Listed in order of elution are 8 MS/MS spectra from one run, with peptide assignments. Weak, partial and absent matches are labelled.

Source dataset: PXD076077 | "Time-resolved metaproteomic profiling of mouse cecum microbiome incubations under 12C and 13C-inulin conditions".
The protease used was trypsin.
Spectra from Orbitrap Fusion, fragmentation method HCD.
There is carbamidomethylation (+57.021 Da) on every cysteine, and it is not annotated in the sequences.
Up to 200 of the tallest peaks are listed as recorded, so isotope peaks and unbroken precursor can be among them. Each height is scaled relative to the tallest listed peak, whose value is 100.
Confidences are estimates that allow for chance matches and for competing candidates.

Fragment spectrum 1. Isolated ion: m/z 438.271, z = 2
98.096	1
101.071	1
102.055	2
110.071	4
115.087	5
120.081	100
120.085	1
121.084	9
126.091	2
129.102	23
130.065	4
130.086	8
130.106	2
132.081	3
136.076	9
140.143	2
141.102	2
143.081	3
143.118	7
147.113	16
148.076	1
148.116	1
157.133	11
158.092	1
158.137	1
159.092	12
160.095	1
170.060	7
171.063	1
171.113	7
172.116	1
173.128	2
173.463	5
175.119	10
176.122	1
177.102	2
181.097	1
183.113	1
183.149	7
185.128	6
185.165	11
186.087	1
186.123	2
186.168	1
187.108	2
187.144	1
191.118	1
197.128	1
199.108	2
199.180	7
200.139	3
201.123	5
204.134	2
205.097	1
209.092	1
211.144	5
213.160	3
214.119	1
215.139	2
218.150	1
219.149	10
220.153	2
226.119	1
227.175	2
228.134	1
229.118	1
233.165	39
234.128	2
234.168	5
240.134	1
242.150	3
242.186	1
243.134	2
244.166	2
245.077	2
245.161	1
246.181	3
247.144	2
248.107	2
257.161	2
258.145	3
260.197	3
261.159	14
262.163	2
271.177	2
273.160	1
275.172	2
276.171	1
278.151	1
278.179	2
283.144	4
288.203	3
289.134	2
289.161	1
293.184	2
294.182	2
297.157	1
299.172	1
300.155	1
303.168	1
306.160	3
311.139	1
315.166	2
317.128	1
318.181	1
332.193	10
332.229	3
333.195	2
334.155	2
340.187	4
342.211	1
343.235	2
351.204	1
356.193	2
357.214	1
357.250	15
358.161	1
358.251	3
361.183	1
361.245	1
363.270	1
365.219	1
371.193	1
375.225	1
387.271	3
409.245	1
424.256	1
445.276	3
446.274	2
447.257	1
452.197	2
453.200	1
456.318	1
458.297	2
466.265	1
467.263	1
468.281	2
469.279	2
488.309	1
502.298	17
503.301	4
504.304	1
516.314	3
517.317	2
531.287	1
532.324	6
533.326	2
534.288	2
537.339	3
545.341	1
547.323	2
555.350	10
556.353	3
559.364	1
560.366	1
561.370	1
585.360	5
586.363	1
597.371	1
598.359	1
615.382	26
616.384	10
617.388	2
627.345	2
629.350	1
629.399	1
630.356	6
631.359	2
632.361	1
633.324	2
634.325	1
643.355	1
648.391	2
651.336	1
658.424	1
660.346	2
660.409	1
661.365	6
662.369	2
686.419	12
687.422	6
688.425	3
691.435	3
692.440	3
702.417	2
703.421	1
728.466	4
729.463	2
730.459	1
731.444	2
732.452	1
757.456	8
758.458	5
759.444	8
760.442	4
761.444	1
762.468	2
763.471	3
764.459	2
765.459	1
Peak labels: 120.081 -> immonium F | 129.102 -> y1-H2O | 147.113 -> y1 | 357.250 -> y3 | 555.350 -> y5 | 121.084 -> immonium F iso1 | 130.086 -> y1-NH3 | 759.444 -> y7 | 171.113 -> b2 | 143.118 -> a2 | 760.442 -> y7 iso1 | 358.251 -> y3 iso1 | 260.197 -> y2 | 556.353 -> y5 iso1 | 537.339 -> y5-H2O | 458.297 -> y4 | 278.179 -> y5(2+) | 130.106 -> y1-H2O iso1 | 702.417 -> y6 | 761.444 -> y7 iso2 | 409.245 -> internal PTPI | 318.181 -> b3 | 148.116 -> y1 iso1 | 242.186 -> y2-H2O | 172.116 -> b2 iso1 | 703.421 -> y6 iso1
Hits:
#1 LGFPTPIK with an M+3 precursor (very high, 99%)
Chemical formula: C43H69N9O10; Bonds covered: 7 of 7; Residues the ladder does not order: none
Probable co-eluting peptide: FLIGIGQK (2+, m/z 438.27): 261.159 -> b2 | 275.172 -> y2 | 332.193 -> y3 | 445.276 -> y4 | 502.298 -> y5 | 615.382 -> y6 | 728.466 -> y7

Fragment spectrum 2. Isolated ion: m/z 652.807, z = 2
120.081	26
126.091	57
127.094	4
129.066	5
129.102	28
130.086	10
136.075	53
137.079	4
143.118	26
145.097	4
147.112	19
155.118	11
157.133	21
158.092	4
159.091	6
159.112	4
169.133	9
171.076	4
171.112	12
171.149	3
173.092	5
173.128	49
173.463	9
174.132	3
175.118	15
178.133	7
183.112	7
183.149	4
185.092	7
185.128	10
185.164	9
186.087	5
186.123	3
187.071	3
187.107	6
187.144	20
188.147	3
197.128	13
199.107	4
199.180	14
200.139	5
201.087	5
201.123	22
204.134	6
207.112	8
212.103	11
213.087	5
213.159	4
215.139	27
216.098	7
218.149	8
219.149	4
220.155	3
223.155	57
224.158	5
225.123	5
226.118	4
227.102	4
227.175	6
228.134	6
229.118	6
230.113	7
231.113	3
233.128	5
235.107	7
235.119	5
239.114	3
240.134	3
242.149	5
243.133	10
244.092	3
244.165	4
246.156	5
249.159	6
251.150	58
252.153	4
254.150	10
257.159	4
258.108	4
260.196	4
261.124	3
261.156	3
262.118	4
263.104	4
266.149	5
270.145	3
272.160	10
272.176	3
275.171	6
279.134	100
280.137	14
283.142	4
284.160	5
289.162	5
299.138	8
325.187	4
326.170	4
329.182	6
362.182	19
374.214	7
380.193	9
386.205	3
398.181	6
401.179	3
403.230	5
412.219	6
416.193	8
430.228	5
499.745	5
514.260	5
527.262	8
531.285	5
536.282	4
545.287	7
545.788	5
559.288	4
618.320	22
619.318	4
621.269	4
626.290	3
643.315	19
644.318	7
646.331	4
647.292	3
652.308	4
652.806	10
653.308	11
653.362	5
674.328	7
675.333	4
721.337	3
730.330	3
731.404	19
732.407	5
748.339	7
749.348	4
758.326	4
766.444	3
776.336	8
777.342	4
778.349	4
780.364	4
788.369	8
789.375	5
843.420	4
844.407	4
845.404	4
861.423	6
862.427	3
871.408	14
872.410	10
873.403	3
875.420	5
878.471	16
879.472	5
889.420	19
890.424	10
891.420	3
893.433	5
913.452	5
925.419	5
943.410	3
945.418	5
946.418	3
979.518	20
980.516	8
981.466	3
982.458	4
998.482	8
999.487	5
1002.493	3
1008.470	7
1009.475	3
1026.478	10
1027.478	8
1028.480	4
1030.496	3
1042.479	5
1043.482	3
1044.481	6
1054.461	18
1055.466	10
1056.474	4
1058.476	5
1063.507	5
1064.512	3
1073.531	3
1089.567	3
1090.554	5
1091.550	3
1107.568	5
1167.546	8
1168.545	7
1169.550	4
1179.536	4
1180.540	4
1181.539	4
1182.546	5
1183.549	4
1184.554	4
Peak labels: 279.134 -> y2 | 251.150 -> b2 | 223.155 -> a2 | 136.075 -> immonium Y | 120.081 -> immonium F | 889.420 -> b7 | 362.182 -> b3-H2O | 1054.461 -> y8 | 280.137 -> y2 iso1 | 871.408 -> b7-H2O | 653.308 -> precursor(2+) iso1 | 1026.478 -> b8 | 890.424 -> b7 iso1 | 652.806 -> precursor(2+) | 1055.466 -> y8 iso1 | 872.410 -> b7-H2O iso1 | 380.193 -> b3 | 527.262 -> b4 | 998.482 -> a8 | 416.193 -> y3 | 1027.478 -> b8 iso1 | 1167.546 -> y9 | 788.369 -> b6 | 1008.470 -> b8-H2O | 674.328 -> b5 | 1168.545 -> y9 iso1 | 861.423 -> a7 | 398.181 -> y3-H2O | 999.487 -> a8 iso1 | 789.375 -> b6 iso1 | 925.419 -> y7 | 224.158 -> a2 iso1 | 252.153 -> b2 iso1 | 137.079 -> immonium Y iso1 | 675.333 -> b5 iso1 | 646.331 -> a5 | 1056.474 -> y8 iso2 | 1169.550 -> y9 iso2 | 1028.480 -> b8 iso2 | 1009.475 -> b8-H2O iso1 | 261.124 -> y2-H2O | 891.420 -> b7 iso2 | 862.427 -> a7 iso1
Hits:
#1 HLEFFNTHPY (very high, 99%)
Chemical formula: C63H81N15O16; Bonds covered: 8 of 9; Residues the ladder does not order: P9-Y10

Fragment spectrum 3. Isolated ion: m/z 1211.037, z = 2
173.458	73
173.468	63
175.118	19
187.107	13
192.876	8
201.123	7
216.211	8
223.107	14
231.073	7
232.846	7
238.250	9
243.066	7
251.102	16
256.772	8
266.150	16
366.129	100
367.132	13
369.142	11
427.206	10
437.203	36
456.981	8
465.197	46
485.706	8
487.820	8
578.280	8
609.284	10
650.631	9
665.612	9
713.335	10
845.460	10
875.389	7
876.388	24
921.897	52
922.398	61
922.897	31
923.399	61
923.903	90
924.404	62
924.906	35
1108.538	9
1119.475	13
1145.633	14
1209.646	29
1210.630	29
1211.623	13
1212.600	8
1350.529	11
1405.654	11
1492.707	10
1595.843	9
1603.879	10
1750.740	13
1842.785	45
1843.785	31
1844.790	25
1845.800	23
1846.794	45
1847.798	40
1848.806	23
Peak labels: 366.129 -> b3 | 923.399 -> y16(2+) iso3 | 922.398 -> y16(2+) iso1 | 921.897 -> y16(2+) | 465.197 -> b4 | 1842.785 -> y16 | 437.203 -> a4 | 1843.785 -> y16 iso1 | 922.897 -> y16(2+) iso2 | 1844.790 -> y16 iso2 | 876.388 -> y7 | 1845.800 -> y16 iso3 | 175.118 -> y1 | 266.150 -> internal PPA | 251.102 -> b2 | 223.107 -> a2 | 367.132 -> b3 iso1 | 1119.475 -> y9 | 609.284 -> internal PPAIDD | 427.206 -> y3 | 713.335 -> y6 | 578.280 -> b5
Hits:
#1 SYDVLPPAIDDDNEYSQAHDR with an M+1 precursor (high, 90%)
Chemical formula: C103H150N28O40; Bonds covered: 9 of 20; Residues the ladder does not order: S1-Y2, P6-D12, N13-E14, S16-A18, H19-D20

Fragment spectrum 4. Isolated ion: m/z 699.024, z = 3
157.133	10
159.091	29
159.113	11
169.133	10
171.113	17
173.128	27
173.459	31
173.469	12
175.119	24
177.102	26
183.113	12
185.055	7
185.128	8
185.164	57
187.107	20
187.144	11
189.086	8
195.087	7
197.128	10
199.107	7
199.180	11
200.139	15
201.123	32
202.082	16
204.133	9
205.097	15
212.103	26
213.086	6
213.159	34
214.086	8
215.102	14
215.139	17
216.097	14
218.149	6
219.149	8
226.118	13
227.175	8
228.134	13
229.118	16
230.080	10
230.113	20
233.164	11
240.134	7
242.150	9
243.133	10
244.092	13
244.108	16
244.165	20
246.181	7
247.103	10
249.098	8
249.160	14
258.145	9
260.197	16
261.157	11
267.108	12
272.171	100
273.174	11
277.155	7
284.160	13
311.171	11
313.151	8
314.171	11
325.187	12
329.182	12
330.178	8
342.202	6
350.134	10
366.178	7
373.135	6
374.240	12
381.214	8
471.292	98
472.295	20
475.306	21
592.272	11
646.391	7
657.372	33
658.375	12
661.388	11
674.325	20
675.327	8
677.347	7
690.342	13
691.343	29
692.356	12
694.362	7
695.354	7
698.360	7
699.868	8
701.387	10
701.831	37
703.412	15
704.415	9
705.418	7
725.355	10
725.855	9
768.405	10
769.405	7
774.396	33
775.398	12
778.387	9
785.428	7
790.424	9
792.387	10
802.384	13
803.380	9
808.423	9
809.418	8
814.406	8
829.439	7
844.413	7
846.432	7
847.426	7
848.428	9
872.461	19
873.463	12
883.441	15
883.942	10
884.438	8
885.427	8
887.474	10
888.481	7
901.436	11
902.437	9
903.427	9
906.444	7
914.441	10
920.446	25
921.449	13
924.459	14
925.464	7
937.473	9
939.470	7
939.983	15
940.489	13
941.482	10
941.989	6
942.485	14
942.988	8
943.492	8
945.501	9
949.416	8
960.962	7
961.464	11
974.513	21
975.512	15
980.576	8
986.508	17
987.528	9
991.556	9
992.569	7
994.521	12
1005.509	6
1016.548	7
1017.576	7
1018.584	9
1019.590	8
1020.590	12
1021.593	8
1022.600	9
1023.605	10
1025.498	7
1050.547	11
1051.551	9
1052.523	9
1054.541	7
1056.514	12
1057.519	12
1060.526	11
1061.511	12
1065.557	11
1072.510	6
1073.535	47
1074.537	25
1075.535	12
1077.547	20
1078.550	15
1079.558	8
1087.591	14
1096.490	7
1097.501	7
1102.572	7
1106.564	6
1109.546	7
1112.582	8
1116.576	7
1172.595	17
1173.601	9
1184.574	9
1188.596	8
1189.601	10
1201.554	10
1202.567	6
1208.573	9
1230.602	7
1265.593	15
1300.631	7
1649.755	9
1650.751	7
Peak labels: 471.292 -> y4 | 1073.535 -> y9 | 657.372 -> y5 | 159.091 -> immonium W | 691.343 -> b6 | 1074.537 -> y9 iso1 | 920.446 -> b8 | 472.295 -> y4 iso1 | 872.461 -> y7 | 986.508 -> y8 | 1172.595 -> y10 | 260.197 -> y2 | 202.082 -> b2 | 921.449 -> b8 iso1 | 802.384 -> b14-H2O(2+) | 658.375 -> y5 iso1 | 1056.514 -> y9-NH3 | 1075.535 -> y9 iso2 | 329.182 -> internal VTQ | 374.240 -> y3 | 873.463 -> y7 iso1 | 1057.519 -> y9-NH3 iso1 | 325.187 -> internal PNI | 592.272 -> b5 | 311.171 -> internal VTQ-H2O | 792.387 -> b7 | 768.405 -> y6-NH3 | 1173.601 -> y10 iso1 | 903.427 -> b8-NH3 | 937.473 -> y16-NH3(2+) | 330.178 -> b3 | 313.151 -> b3-NH3 | 785.428 -> y6 | 769.405 -> y6-NH3 iso1 | 185.055 -> b2-NH3
Hits:
#1 SNKFDVTQVSNSQWPNIK with an M+3 precursor (very high, 99%)
Chemical formula: C92H142N26O30; Bonds covered: 14 of 17; Residues the ladder does not order: S1-N2, F4-D5, I17-K18

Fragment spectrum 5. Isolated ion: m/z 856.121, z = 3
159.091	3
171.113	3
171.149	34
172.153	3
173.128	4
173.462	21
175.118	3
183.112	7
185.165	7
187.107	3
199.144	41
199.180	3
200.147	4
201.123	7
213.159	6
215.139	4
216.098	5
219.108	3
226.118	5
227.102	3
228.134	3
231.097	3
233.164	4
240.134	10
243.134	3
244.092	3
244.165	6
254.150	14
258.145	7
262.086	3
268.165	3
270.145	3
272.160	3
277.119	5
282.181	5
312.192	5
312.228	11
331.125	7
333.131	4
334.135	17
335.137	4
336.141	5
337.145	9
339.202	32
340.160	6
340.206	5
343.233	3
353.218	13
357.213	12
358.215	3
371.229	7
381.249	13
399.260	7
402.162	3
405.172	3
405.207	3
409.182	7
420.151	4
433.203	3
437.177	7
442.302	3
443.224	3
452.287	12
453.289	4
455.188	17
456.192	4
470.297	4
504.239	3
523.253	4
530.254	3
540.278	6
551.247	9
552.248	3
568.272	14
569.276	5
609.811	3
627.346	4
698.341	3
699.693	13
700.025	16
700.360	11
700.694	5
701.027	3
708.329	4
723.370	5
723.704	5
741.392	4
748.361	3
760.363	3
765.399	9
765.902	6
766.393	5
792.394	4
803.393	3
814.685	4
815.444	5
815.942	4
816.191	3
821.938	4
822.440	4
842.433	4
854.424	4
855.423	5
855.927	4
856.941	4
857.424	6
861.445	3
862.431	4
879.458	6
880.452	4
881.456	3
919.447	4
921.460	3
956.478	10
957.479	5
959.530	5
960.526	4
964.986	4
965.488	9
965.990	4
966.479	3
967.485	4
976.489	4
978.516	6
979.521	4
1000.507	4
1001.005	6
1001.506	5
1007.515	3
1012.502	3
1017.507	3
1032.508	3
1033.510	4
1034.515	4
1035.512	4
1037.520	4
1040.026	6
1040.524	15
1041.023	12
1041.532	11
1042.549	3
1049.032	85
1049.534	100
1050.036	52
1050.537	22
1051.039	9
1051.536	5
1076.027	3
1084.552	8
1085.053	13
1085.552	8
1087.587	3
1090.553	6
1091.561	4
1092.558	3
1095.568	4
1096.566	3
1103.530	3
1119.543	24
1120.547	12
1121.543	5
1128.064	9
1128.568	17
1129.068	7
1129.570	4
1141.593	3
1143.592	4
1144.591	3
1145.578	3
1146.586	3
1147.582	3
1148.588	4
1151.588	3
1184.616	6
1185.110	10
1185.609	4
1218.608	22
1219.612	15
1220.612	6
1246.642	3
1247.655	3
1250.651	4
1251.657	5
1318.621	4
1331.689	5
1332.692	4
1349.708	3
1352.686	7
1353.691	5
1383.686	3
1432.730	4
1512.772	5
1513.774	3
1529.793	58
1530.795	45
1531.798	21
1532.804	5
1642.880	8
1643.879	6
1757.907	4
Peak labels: none made
Hits: unassigned

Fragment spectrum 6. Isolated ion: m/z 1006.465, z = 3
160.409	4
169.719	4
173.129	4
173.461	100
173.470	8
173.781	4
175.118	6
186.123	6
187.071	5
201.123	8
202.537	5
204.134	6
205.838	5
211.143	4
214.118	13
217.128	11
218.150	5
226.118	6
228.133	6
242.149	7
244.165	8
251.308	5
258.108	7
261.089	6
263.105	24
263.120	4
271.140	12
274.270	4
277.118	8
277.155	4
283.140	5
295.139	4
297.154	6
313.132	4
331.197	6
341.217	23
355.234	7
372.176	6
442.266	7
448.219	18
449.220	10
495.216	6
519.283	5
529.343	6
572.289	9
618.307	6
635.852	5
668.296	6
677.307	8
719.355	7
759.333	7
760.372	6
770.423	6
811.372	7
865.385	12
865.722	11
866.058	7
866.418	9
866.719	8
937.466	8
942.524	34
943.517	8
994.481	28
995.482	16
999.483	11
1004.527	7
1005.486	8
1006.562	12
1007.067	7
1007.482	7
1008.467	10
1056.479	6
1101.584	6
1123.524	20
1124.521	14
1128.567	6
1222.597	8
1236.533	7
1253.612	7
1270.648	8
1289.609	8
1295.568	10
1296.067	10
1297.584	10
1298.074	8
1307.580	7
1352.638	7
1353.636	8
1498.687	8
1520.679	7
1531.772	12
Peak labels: 994.481 -> y10 | 1123.524 -> y11 | 995.482 -> y10 iso1 | 1124.521 -> y11 iso1 | 866.418 -> y8 | 1498.687 -> y14 | 1222.597 -> y12 | 937.466 -> y9 | 244.165 -> y2 | 677.307 -> b14(2+) | 719.355 -> y7 | 618.307 -> y6 | 331.197 -> y3 | 668.296 -> b14-H2O(2+)
Hits:
#1 TAEGSNLHTGAENAYFEVEGAFTGETSPK with an M+3 precursor (high, 90%)
Chemical formula: C130H192N34O49; Bonds covered: 11 of 28; Residues the ladder does not order: T1-A14, F16-E17, G24-T26, P28-K29

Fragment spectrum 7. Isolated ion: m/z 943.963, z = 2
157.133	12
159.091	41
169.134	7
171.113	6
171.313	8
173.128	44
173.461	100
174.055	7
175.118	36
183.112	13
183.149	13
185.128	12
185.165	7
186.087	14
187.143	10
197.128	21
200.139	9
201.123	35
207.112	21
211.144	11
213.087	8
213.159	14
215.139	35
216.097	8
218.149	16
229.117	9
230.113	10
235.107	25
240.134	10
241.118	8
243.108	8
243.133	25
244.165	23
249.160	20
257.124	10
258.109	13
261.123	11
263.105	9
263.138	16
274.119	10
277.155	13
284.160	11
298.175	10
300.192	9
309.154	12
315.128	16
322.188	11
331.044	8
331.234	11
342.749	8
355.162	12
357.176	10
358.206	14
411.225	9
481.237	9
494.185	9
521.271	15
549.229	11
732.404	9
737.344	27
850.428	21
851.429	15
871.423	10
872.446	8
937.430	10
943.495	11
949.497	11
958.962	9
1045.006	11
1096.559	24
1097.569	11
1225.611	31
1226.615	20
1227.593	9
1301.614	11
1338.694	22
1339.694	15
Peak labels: 1225.611 -> y10 | 737.344 -> y6 | 235.107 -> b2 | 1096.559 -> y9 | 244.165 -> y2 | 1338.694 -> y11 | 207.112 -> a2 | 850.428 -> y7 | 1226.615 -> y10 iso1 | 315.128 -> internal GQE | 521.271 -> y4 | 1339.694 -> y11 iso1 | 851.429 -> y7 iso1 | 358.206 -> y3 | 1097.569 -> y9 iso1 | 549.229 -> b5 | 949.497 -> y8 | 274.119 -> b3-H2O | 257.124 -> internal AGQ | 300.192 -> internal VIS | 494.185 -> internal SEYN
Hits:
#1 YAGQEIQ(deam)FVISEYNPK (high, 90%)
Chemical formula: C87H127N19O28; Bonds covered: 10 of 15; Residues the ladder does not order: Y1-A2, G3-E5, S11-E12, P15-K16

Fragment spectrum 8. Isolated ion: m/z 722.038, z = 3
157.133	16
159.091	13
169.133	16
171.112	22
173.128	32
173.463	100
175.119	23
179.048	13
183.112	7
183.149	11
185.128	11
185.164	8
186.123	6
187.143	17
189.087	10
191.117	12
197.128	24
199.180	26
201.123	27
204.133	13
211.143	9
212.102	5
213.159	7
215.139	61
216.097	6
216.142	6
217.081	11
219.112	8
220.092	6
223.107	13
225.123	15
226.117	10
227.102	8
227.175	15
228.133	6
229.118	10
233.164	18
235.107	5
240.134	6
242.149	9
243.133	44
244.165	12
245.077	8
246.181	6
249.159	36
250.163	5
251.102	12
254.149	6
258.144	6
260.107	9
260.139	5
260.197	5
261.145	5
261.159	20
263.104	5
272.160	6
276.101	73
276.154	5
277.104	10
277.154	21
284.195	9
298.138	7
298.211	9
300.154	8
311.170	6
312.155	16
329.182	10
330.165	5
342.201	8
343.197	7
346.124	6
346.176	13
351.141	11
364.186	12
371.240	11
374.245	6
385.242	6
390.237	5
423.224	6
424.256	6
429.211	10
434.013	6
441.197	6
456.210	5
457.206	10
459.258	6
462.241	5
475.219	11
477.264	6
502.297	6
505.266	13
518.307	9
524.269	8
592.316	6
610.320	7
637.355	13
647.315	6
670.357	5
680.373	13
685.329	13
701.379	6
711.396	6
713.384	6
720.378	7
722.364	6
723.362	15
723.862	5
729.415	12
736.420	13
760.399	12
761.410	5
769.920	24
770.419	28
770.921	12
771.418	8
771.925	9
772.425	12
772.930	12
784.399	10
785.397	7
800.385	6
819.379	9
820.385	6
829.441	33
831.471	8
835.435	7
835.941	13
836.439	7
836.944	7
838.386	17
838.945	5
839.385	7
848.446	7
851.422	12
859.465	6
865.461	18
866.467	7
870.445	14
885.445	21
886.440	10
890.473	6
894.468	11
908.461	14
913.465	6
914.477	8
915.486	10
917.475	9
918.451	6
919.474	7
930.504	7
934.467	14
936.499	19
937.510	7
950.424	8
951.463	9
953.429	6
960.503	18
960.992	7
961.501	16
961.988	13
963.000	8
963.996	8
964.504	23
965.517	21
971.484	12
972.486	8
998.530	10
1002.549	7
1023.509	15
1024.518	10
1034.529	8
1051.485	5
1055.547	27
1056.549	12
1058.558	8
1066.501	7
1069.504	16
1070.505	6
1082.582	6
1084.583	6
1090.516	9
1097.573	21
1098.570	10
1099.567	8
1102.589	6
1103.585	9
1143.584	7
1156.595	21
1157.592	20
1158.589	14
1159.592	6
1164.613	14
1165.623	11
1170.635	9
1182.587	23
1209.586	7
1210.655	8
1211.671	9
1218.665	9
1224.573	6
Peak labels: 215.139 -> a2 | 243.133 -> b2 | 770.419 -> y14(2+) iso1 | 769.920 -> y14(2+) | 175.119 -> y1 | 1097.573 -> y9 | 225.123 -> b2-H2O | 770.921 -> y14(2+) iso2 | 371.240 -> y3 | 1098.570 -> y9 iso1 | 518.307 -> y4 | 1210.655 -> y10 | 831.471 -> y7 | 771.418 -> y14(2+) iso3 | 1099.567 -> y9 iso2 | 186.123 -> y3(2+) | 216.142 -> a2 iso1
Hits:
#1 ELAYM(ox)GATVLHEEAIFPVR with an M+2 precursor (high, 90%)
Chemical formula: C98H152N24O29S; Bonds covered: 8 of 18; Residues the ladder does not order: E1-L2, A3-M5, G6-V9, H11-E12, E13-I15, P17-V18